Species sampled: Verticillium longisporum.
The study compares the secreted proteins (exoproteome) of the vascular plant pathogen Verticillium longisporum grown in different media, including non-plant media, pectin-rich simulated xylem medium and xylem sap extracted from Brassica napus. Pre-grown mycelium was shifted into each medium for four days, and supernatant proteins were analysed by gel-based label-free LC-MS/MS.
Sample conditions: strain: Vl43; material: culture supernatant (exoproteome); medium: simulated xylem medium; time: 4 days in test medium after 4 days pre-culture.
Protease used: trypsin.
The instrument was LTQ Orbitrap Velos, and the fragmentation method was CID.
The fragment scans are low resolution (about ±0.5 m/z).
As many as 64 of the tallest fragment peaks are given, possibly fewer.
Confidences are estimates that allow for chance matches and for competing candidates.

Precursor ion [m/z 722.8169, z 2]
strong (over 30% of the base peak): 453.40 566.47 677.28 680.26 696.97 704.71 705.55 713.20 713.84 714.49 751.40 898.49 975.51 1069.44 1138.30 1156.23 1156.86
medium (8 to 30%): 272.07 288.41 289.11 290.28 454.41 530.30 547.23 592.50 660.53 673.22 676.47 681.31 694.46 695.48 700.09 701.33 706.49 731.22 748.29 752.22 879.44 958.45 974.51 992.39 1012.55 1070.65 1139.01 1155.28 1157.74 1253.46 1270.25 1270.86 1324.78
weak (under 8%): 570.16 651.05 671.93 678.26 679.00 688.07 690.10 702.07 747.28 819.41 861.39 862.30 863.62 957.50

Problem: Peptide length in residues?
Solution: The peptide is 12 residues long.

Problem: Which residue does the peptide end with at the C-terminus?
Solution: Residue: arginine (R).

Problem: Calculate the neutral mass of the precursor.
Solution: Neutral mass = 2 × (m/z − 1.00728) = 1443.619 Da.

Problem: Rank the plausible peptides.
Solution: C(pam)NSGNFANLYDR (90%)

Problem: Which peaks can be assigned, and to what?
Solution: [(272.07, "b2-17"), (289.11, "b2"), (290.28, "y2"), (453.40, "y3"), (454.41, "y3 iso1"), (530.30, "b5-17"), (547.23, "b5"), (566.47, "y4"), (677.28, "b6-17"), (678.26, "b6-17 iso1"), (680.26, "y5"), (681.31, "y5 iso1"), (694.46, "b6"), (695.48, "b6 iso1"), (713.84, "parent-18^2"), (747.28, "b7-18"), (748.29, "b7-17"), (751.40, "y6"), (752.22, "y6 iso1"), (861.39, "b8-18"), (862.30, "b8-17"), (879.44, "b8"), (898.49, "y7"), (974.51, "b9-18"), (992.39, "b9"), (1012.55, "y8"), (1069.44, "y9"), (1156.86, "y10"), (1157.74, "y10 iso1"), (1253.46, "b11-17 or y11-17")]

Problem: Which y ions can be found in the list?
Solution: y2, y3, y4, y5, y6, y7, y8, y9 and y10.

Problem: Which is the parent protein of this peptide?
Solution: Cell wall mannoprotein PIR1-like C-terminal domain-containing protein (BN1708_008106, A0A0G4N0P3), residues 130 to 141 (other genes whose proteins hold it: 1).

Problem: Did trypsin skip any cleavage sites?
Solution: Count: 0.

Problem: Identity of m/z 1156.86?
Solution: The m/z 1156.86 peak is y10, meaning the last 10 residues (SGNFANLYDR), charge 1+.